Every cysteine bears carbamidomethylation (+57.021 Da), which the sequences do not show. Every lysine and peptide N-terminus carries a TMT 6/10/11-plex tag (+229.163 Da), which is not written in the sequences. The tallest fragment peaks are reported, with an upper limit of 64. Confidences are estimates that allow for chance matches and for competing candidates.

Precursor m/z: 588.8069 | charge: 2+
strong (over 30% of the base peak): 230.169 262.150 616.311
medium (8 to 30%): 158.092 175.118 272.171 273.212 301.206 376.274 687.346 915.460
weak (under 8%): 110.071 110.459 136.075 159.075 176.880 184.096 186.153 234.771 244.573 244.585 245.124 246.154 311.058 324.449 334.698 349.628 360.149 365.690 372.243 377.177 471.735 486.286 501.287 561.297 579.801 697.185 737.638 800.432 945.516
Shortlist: {"AAEDALDSR": "high, 99%"}
Modified residues: only the fixed ones
Chemical formula: C45[13C]4H82N13[15N]O19
Calculated monoisotopic mass: 1175.5985 Da
Precursor mass error: +0.6 ppm
Explained intensity: 78%
Organism: Chlamydomonas reinhardtii
Neutral mass: 1175.599 Da
Stretches of unproven order: none
Peak assignments: y1 +R at 175.118, y2 +S at 262.150, y3 +D at 377.177, y5 +AL at 561.297, b1 +A at 301.206, b2 +A at 372.243, b3 +E at 501.287, b4 +D at 616.311, b5 +A at 687.346, b6 +L at 800.432, b7 +D at 915.460, y1-NH3 at 158.092, y2-NH3 at 245.124, y3-NH3 at 360.149, a1 at 273.212, precursor-H2O^2 at 579.801, tag ion at 230.169

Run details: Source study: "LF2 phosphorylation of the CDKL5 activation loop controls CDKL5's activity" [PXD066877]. Organism of origin: Chlamydomonas reinhardtii. The sample: method: TMT 6-plex, Q Exactive Plus. Protein digestion was performed with trypsin. Method used for fragmentation: HCD.